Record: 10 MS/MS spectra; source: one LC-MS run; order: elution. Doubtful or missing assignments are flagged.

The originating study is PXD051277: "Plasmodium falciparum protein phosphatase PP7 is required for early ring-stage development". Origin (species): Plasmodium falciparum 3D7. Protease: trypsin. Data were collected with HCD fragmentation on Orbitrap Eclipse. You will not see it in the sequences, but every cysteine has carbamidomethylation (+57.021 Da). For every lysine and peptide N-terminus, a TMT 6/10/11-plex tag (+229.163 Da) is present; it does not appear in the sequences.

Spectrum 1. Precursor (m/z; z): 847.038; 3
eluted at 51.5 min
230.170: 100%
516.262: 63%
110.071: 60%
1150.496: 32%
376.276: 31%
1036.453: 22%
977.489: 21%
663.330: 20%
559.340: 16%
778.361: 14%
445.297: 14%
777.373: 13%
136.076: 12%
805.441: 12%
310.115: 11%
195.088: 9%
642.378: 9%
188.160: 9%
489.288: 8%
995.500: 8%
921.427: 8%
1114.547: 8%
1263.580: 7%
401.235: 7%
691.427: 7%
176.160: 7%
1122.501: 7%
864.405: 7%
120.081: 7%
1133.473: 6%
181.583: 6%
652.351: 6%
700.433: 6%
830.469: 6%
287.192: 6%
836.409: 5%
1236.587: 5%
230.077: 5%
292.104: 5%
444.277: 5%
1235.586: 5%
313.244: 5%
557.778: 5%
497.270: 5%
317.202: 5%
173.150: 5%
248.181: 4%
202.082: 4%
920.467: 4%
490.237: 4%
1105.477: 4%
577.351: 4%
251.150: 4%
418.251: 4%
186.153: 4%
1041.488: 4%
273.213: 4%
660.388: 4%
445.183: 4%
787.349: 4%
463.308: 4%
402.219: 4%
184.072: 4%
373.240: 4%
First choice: GNDFNSGN[Deamidated]NIHGDY[Phospho]M[Oxidation]NSK 0.80
Observed mass: 2538.092 Da
Annotated peaks: [(110.071, "immonium H"), (120.081, "immonium F"), (136.076, "immonium Y"), (184.072, "internal NS-H2O"), (195.088, "internal HG"), (202.082, "internal NS"), (230.077, "internal ND"), (230.170, "whole tag"), (251.150, "internal IH"), (287.192, "b1"), (310.115, "internal HGD"), (373.240, "a2"), (376.276, "y1"), (401.235, "b2"), (445.297, "y2-H2O"), (463.308, "y2"), (516.262, "b3"), (559.340, "y3-H2O"), (577.351, "y3"), (660.388, "y4-CH4SO"), (663.330, "b4"), (777.373, "b5"), (836.409, "a6"), (864.405, "b6"), (921.427, "b7"), (1036.453, "b8"), (1122.501, "a9"), (1133.473, "b9-NH3"), (1150.496, "b9"), (1235.586, "a10"), (1236.587, "a10 M+1"), (1263.580, "b10")]

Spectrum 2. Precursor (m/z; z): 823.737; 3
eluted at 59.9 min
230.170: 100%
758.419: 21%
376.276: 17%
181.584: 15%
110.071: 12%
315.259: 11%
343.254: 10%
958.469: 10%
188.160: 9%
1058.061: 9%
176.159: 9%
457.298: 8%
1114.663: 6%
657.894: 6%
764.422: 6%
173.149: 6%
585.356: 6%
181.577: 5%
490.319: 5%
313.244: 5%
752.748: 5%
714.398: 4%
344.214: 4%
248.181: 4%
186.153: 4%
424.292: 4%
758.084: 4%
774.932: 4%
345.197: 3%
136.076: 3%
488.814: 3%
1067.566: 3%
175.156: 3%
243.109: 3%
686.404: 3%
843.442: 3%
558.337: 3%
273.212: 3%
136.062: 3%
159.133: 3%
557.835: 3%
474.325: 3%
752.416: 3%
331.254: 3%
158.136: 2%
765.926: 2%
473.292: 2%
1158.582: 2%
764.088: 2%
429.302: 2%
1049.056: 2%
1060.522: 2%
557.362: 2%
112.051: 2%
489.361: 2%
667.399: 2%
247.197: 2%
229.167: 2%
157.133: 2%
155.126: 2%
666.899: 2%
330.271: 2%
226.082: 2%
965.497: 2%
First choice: INQEEDTVS[Phospho]S[Phospho]EKNK via the M+1 peak 0.80; INQEEDT[Phospho]VSS[Phospho]EKNK via the M+1 peak 0.10; INQEEDT[Phospho]VS[Phospho]SEKNK via the M+1 peak 0.05
These differ only in where the modification sits.
Taxon: Plasmodium falciparum | Observed mass: 2468.189 Da (M+1 peak)
Annotated peaks, taking the likeliest candidate: [(230.170, "whole tag"), (315.259, "a1"), (343.254, "b1"), (376.276, "y1"), (424.292, "y3++"), (429.302, "a2"), (457.298, "b2"), (473.292, "y2-NH3"), (488.814, "y4++"), (490.319, "y2"), (557.362, "a3"), (585.356, "b3"), (686.404, "a4"), (714.398, "b4"), (843.442, "b5"), (958.469, "b6"), (1158.582, "b8")]

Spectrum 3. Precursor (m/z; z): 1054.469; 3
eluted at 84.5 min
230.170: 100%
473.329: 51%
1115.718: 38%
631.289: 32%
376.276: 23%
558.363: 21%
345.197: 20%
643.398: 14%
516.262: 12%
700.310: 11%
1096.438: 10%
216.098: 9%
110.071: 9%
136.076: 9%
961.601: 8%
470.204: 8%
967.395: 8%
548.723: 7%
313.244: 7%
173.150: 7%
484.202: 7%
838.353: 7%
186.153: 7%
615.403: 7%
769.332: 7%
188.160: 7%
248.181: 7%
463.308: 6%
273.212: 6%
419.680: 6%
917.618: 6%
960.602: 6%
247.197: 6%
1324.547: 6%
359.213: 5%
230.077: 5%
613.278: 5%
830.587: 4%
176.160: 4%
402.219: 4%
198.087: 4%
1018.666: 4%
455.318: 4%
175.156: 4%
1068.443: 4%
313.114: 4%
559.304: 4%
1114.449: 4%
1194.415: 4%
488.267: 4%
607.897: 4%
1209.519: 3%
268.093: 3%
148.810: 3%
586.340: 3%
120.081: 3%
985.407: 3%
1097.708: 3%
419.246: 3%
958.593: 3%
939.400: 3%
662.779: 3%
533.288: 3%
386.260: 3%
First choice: DGNDS[Phospho]S[Phospho]S[Phospho]EELDNTNVPTSKPK 0.50; DGNDS[Phospho]S[Phospho]SEELDNT[Phospho]NVPTSKPK 0.20; DGNDS[Phospho]SS[Phospho]EELDNT[Phospho]NVPTSKPK 0.20; DGNDSS[Phospho]S[Phospho]EELDNT[Phospho]NVPTSKPK 0.05
These differ only in where the modification sits.
Taxon: Plasmodium falciparum | Observed mass: 3160.385 Da
Annotated peaks, taking the likeliest candidate: [(230.170, "whole tag"), (345.197, "b1"), (376.276, "y1"), (402.219, "b2"), (455.318, "y2-H2O"), (473.329, "y2"), (488.267, "a3"), (516.262, "b3"), (558.363, "y6++"), (607.897, "y7++"), (613.278, "b4-H2O"), (631.289, "b4"), (643.398, "internal PTSK"), (700.310, "b5-H3PO4"), (830.587, "y3"), (917.618, "y4"), (1018.666, "y5"), (1097.708, "y6-H2O"), (1115.718, "y6")]

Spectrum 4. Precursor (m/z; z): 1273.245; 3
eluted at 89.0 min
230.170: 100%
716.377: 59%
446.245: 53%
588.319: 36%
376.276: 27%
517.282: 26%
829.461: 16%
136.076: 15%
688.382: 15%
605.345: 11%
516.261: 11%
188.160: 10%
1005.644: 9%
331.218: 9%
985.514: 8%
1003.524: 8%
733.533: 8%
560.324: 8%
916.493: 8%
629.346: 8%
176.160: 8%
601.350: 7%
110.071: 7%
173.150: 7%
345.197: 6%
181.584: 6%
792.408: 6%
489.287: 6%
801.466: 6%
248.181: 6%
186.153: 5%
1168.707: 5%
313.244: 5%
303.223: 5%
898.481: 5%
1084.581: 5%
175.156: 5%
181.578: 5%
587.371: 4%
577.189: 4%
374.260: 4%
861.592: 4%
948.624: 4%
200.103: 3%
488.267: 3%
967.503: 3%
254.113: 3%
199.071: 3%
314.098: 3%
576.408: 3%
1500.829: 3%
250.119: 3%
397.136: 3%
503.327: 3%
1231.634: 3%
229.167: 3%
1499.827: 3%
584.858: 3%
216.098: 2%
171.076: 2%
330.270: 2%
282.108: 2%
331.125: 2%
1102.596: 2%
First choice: TDAAQISSVES[Phospho]TSEDMNY[Phospho]SNEYGSQKK via the M+1 peak 0.15; TDAAQISSVES[Phospho]TSEDMNYS[Phospho]NEYGSQKK via the M+1 peak 0.15; TDAAQISSVES[Phospho]TS[Phospho]EDMNYSNEYGSQKK via the M+1 peak 0.15; TDAAQISSVES[Phospho]T[Phospho]SEDMNYSNEYGSQKK via the M+1 peak 0.10
These differ only in where the modification sits.
Observed mass: 3816.713 Da (M+1 peak)
Annotated peaks, taking the likeliest candidate: [(136.076, "immonium Y"), (200.103, "internal AQ"), (216.098, "internal SQ"), (230.170, "whole tag"), (303.223, "a1"), (331.125, "internal SNE"), (331.218, "b1"), (376.276, "y1"), (446.245, "b2"), (489.287, "a3"), (503.327, "y5++"), (517.282, "b3"), (560.324, "a4"), (584.858, "y6++"), (588.319, "b4"), (688.382, "a5"), (716.377, "b5"), (733.533, "y2"), (801.466, "a6"), (829.461, "b6"), (861.592, "y3"), (898.481, "b7-H2O"), (916.493, "b7"), (948.624, "y4"), (985.514, "b8-H2O"), (1003.524, "b8"), (1005.644, "y5"), (1084.581, "b9-H2O"), (1102.596, "b9"), (1168.707, "y6"), (1231.634, "b10")]

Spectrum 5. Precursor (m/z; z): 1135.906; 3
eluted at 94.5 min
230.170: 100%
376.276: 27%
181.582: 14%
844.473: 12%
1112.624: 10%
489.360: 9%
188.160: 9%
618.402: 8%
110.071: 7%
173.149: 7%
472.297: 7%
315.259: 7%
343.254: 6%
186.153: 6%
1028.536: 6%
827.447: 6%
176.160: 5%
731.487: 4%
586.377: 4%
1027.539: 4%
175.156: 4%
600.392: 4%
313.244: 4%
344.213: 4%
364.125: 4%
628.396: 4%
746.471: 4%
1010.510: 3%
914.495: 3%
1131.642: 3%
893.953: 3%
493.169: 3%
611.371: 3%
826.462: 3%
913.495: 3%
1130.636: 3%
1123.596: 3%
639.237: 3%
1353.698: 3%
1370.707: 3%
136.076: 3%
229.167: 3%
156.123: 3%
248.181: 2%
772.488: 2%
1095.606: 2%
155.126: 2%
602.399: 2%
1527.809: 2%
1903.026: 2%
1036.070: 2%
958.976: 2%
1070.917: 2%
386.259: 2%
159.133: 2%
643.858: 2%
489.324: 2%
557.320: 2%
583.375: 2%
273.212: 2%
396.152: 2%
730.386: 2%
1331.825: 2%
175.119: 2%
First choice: IERTDS[Phospho]NIPDS[Phospho]NENVENKIEIK via the M+1 peak 0.95
Modifications: phosphorylation on S6 and phosphorylation on S11 | Bond coverage: 9 of 21 | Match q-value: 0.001 | Taxon: Plasmodium falciparum | Observed mass: 3404.696 Da (M+1 peak) | Order taken from the database: T4-D5, S6-V15, E16-K18
Annotated peaks: [(230.170, "whole tag"), (315.259, "a1"), (343.254, "b1"), (376.276, "y1"), (472.297, "b2"), (489.360, "y2"), (493.169, "internal IPDS[Phospho]"), (600.392, "y3-H2O"), (611.371, "b3-NH3"), (618.402, "y3"), (628.396, "b3"), (731.487, "y4"), (826.462, "b5-H2O"), (827.447, "b5-NH3"), (844.473, "b5"), (913.495, "b6-H3PO4"), (914.495, "b6-H3PO4 M+1"), (1027.539, "b7-H3PO4"), (1028.536, "b7-H3PO4 M+1"), (1331.825, "y7")]

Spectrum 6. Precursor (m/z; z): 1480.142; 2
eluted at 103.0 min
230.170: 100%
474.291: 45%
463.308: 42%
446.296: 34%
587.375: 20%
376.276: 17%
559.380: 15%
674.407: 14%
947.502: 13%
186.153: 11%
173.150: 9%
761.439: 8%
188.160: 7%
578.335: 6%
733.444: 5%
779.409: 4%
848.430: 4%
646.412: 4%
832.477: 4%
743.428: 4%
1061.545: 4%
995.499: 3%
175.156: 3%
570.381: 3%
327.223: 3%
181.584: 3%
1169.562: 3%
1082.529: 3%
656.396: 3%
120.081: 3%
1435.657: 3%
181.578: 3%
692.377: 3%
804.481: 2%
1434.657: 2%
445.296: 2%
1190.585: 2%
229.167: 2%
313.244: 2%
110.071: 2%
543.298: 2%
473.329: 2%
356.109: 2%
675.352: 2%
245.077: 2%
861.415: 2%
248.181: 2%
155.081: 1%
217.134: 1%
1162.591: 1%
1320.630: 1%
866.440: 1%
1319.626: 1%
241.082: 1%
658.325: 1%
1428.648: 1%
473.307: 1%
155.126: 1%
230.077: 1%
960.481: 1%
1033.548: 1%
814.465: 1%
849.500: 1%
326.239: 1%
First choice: PFLSSADNEEDEESS[Phospho]FSSNDSK 0.55; PFLSSADNEEDEESSFS[Phospho]SNDSK 0.25; PFLSSADNEEDEES[Phospho]SFSSNDSK 0.15
These differ only in where the modification sits.
Taxon: Plasmodium falciparum | Observed mass: 2958.269 Da
Annotated peaks, taking the likeliest candidate: [(120.081, "immonium F"), (230.077, "internal DN"), (230.170, "whole tag"), (245.077, "internal ED"), (327.223, "b1"), (376.276, "y1"), (445.296, "y2-H2O"), (446.296, "a2"), (463.308, "y2"), (474.291, "b2"), (559.380, "a3"), (578.335, "y3"), (587.375, "b3"), (646.412, "a4"), (656.396, "b4-H2O"), (674.407, "b4"), (675.352, "y4-NH3"), (692.377, "y4"), (733.444, "a5"), (743.428, "b5-H2O"), (761.439, "b5"), (779.409, "y5"), (804.481, "a6"), (814.465, "b6-H2O"), (832.477, "b6"), (848.430, "y6-H2O"), (866.440, "y6"), (947.502, "b7"), (995.499, "y7-H2O"), (1033.548, "a8"), (1061.545, "b8"), (1082.529, "y8-H3PO4"), (1162.591, "a9"), (1169.562, "y9-H3PO4"), (1190.585, "b9"), (1319.626, "b10"), (1320.630, "b10 M+1"), (1434.657, "b11"), (1435.657, "b11 M+1")]

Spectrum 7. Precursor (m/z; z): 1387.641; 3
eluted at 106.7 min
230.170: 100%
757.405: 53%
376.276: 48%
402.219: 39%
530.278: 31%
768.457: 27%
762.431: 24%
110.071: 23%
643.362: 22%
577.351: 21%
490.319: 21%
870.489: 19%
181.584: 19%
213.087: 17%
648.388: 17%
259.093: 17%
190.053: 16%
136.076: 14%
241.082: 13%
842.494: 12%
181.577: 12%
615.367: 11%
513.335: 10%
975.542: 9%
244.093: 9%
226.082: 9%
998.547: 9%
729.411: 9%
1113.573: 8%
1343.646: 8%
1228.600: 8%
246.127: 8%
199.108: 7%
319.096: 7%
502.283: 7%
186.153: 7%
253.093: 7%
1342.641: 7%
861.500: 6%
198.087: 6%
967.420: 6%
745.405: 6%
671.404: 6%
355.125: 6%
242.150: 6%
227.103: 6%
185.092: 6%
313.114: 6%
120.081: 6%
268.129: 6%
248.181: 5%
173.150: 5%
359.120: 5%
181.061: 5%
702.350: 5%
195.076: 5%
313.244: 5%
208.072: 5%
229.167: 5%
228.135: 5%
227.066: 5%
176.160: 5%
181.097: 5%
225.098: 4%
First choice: GDQLNIQDDNLCIQNEPTSFS[Phospho]QDNENVNASNK via the M+1 peak 0.40; GDQLNIQDDNLCIQNEPTS[Phospho]FSQDNENVNASNK via the M+1 peak 0.35; GDQLNIQDDNLCIQNEPT[Phospho]SFSQDNENVNASNK via the M+1 peak 0.20
These differ only in where the modification sits.
Taxon: Plasmodium falciparum | Observed mass: 4159.901 Da (M+1 peak)
Annotated peaks, taking the likeliest candidate: [(120.081, "immonium F"), (181.097, "internal PT-H2O"), (199.108, "internal PT"), (227.103, "internal EP"), (228.135, "internal LN"), (230.170, "whole tag"), (242.150, "internal QL"), (244.093, "internal DQ"), (359.120, "internal QDD"), (376.276, "y1"), (402.219, "b2"), (490.319, "y2"), (502.283, "a3"), (530.278, "b3"), (577.351, "y3"), (615.367, "a4"), (643.362, "b4"), (648.388, "y4"), (729.411, "a5"), (745.405, "y5-NH3"), (757.405, "b5"), (762.431, "y5"), (842.494, "a6"), (861.500, "y6"), (870.489, "b6"), (975.542, "y7"), (998.547, "b7"), (1113.573, "b8"), (1228.600, "b9"), (1342.641, "b10"), (1343.646, "b10 M+1")]

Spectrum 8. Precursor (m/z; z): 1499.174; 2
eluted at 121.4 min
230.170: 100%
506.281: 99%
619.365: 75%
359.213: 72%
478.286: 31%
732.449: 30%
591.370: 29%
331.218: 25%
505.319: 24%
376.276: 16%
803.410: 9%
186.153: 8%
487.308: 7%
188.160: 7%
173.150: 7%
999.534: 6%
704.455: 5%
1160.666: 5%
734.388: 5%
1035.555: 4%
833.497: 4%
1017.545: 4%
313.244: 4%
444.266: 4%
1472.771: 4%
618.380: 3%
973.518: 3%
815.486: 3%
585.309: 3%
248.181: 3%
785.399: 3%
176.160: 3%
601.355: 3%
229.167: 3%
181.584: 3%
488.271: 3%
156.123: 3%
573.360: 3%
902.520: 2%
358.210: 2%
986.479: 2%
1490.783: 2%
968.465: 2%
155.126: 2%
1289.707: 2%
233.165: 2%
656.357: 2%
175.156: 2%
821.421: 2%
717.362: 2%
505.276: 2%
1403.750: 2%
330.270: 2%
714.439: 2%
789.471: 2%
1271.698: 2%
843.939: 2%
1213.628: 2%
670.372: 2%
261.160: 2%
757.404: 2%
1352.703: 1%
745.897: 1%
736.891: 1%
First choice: EFIITS[Phospho]DVDS[Phospho]NEKS[Phospho]NDEK 0.55
Observed mass: 2996.333 Da
Annotated peaks: [(230.170, "whole tag"), (233.165, "internal FI-CO"), (261.160, "internal FI"), (331.218, "a1"), (359.213, "b1"), (376.276, "y1"), (478.286, "a2"), (487.308, "y2-H2O"), (488.271, "b2-H2O"), (505.319, "y2"), (506.281, "b2"), (591.370, "a3"), (601.355, "b3-H2O"), (619.365, "b3"), (704.455, "a4"), (714.439, "b4-H2O"), (717.362, "y4-NH3"), (732.449, "b4"), (734.388, "y4"), (803.410, "y5-H3PO4"), (815.486, "b5-H2O"), (833.497, "b5"), (902.520, "b6-H3PO4"), (1017.545, "b7-H3PO4"), (1160.666, "y6-H3PO4"), (1289.707, "y7-H3PO4"), (1403.750, "y8-H3PO4")]

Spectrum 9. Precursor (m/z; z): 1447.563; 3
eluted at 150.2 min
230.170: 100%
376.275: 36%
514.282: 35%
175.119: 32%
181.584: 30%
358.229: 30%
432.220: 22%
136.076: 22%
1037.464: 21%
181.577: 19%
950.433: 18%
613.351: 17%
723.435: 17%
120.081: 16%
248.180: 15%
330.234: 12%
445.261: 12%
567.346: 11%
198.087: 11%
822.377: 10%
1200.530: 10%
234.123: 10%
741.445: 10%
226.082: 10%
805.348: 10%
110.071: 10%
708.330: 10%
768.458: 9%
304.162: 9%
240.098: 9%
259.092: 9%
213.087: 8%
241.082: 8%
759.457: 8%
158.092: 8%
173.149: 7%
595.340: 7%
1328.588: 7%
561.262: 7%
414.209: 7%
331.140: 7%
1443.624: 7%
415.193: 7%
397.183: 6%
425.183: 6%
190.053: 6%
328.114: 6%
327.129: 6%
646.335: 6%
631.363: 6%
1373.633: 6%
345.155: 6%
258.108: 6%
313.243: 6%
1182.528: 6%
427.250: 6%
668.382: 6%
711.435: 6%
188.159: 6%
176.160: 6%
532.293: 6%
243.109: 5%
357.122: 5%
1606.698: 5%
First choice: no confident match
Observed mass: 4339.667 Da

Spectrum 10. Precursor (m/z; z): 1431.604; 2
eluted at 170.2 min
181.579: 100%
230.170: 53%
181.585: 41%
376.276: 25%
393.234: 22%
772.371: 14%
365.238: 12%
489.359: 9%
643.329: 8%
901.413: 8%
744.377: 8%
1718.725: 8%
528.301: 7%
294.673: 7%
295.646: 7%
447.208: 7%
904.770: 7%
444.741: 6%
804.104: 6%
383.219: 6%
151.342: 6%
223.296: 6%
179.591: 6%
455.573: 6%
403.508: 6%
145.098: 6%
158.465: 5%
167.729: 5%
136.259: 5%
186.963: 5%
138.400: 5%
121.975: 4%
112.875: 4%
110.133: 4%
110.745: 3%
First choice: YYSEEFS[Phospho]EIS[Phospho]S[Phospho]YQQYLK 0.15; YYSEEFS[Phospho]EISS[Phospho]YQQY[Phospho]LK 0.10; YYSEEFS[Phospho]EIS[Phospho]SYQQY[Phospho]LK 0.10; YYSEEFS[Phospho]EISS[Phospho]Y[Phospho]QQYLK 0.10
These differ only in where the modification sits.
Observed mass: 2861.193 Da
Annotated peaks, taking the likeliest candidate: [(230.170, "whole tag"), (365.238, "a1"), (376.276, "y1"), (393.234, "b1"), (489.359, "y2"), (528.301, "a2"), (643.329, "b3"), (744.377, "a4"), (772.371, "b4"), (901.413, "b5")]